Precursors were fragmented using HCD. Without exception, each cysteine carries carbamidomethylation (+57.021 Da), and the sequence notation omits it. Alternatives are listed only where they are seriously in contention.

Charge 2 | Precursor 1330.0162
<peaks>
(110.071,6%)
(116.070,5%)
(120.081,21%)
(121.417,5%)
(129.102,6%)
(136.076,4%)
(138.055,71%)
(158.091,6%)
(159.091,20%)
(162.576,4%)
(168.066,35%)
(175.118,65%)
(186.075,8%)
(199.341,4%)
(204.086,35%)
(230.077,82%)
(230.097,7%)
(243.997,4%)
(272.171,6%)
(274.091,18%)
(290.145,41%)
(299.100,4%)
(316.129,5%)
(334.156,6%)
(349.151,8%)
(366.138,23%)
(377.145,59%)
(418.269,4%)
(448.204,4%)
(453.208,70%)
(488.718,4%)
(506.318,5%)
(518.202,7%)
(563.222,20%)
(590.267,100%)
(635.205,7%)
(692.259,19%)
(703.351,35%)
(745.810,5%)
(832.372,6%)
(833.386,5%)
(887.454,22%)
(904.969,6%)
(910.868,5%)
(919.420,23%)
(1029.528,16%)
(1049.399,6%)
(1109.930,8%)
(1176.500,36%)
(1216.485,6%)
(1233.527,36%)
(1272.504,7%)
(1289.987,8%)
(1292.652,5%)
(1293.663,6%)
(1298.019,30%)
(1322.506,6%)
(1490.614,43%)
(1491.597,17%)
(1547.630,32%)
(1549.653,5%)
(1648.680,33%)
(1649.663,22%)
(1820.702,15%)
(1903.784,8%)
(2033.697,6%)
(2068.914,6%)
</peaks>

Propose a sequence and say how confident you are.
1. DNFWEM(ox)GDTGPCGPCSEIHYDR	0.99

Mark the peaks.
y1 175.118; y2 290.145; y3 453.208; y4 590.267; y5 703.351; y7 919.420; y9 1176.500; y10 1233.527; y12 1490.614; y12(2+) 745.810; y13 1547.630; y14 1648.680; y16(2+) 910.868; y21(2+) 1272.504; b2 230.077; b3 377.145; b4 563.222; b5 692.259; y1-17 158.091; a3 349.151; prec-64(2+) 1298.019; internal-WE 316.129; internal-FW 334.156; immonium H 110.071; immonium F 120.081; immonium Y 136.076; immonium W 159.091

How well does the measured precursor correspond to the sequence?
m/z (calc) = 1330.0178; error = -1.2 ppm.

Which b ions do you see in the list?
b2, b3, b4 and b5.

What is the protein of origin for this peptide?
Alanine--tRNA ligase, cytoplasmic (AARS1, P49588), residues 173 to 194.